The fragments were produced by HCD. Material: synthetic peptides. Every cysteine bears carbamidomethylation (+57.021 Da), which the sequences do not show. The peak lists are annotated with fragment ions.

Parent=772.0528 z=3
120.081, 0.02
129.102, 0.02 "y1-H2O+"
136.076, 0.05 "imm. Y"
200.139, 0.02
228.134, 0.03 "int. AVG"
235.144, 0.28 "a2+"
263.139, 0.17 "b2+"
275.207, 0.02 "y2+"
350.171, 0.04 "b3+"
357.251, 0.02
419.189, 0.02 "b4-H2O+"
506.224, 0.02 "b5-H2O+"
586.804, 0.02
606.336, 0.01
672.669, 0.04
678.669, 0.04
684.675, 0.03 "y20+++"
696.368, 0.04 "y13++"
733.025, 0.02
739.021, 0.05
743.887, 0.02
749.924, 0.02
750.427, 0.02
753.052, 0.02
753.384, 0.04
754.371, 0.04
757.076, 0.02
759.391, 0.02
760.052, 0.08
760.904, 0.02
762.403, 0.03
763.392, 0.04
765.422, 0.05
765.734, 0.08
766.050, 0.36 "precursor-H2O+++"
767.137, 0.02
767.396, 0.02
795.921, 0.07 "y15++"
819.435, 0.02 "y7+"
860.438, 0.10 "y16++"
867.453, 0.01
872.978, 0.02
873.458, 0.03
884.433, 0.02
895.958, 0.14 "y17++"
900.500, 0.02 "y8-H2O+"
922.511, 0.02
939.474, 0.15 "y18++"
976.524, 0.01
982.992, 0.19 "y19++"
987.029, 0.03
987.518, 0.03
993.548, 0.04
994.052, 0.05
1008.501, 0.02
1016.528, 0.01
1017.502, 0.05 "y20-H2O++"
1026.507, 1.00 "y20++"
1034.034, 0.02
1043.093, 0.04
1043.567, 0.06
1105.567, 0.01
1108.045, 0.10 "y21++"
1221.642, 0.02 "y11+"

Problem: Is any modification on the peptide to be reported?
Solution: No.

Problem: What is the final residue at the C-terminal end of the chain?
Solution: Residue: lysine (K).

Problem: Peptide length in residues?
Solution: 22 residues.

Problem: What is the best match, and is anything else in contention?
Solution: VYSSSAEAQGLMTAVGQMLDKK [high]